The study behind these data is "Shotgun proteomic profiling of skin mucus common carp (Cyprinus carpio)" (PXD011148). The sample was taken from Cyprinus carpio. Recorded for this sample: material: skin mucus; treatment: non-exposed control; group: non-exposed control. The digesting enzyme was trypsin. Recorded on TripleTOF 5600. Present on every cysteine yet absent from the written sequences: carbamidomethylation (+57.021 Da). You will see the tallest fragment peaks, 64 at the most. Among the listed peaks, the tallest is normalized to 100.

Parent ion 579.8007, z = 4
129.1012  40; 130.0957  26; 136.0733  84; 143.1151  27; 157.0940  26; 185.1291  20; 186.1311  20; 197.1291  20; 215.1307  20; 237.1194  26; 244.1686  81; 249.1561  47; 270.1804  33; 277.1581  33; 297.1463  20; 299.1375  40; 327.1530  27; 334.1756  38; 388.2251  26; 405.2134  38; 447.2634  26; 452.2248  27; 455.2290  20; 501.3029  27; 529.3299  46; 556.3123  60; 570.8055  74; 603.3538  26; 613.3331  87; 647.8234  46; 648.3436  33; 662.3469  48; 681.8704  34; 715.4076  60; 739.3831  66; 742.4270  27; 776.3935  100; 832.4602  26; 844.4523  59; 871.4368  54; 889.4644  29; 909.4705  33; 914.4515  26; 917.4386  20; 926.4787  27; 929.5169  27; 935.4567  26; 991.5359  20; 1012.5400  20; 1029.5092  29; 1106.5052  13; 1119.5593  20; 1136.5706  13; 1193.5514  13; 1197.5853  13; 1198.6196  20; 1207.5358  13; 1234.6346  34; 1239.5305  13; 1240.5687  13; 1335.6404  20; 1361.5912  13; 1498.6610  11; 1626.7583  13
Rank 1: AVYLQYTDATYRQEIEKPK (confidence 0.90)
Modifications: none; Elemental formula: C105H162N26O33; Share of listed intensity explained: 26%; Bonds covered: 7 of 18; Observed mass: 2315.174 Da
Peaks accounted for:
imm Y: 136.0733
y2: 244.1686
y12^2: 739.3831
y14^2: 871.4368
y1-H2O: 129.1012
b3: 334.1756
int(YLQ): 405.2134
y11^2: 681.8704
y4: 501.3029
a2: 143.1151
b4: 447.2634
y15^2: 935.4567